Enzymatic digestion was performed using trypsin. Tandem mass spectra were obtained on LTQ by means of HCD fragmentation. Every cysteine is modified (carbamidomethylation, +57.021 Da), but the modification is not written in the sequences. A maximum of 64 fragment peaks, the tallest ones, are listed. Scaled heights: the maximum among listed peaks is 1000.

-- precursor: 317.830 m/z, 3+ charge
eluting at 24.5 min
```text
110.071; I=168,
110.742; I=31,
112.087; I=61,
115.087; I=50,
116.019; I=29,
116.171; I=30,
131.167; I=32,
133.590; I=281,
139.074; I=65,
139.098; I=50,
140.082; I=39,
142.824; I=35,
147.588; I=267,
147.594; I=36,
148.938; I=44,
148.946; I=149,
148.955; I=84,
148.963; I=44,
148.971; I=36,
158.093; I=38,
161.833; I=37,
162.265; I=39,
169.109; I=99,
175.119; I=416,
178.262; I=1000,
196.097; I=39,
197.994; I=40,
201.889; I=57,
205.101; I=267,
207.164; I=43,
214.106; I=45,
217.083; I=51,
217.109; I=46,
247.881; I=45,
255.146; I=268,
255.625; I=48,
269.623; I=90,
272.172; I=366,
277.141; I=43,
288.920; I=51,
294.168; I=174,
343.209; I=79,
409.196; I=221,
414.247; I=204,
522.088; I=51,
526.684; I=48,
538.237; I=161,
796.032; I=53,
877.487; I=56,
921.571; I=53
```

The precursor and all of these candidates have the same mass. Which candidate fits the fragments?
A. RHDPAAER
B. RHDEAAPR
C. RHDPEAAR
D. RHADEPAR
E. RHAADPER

Answer: B
In terms of matched b and y ions, the counts are 5 for A, 10 for B, 5 for C, 4 for D and 3 for E.

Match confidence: 99%
Peak assignments: [(175.119, "y1"), (272.172, "y2"), (343.209, "y3"), (414.247, "y4"), (294.168, "b2"), (147.588, "b2^2"), (409.196, "b3"), (205.101, "b3^2"), (538.237, "b4"), (269.623, "b4^2"), (158.093, "y1-17"), (255.146, "y2-17"), (277.141, "b2-17"), (139.074, "b2-17^2"), (196.097, "b3-18^2"), (110.071, "Imm-H"), (112.087, "Imm-R-17")]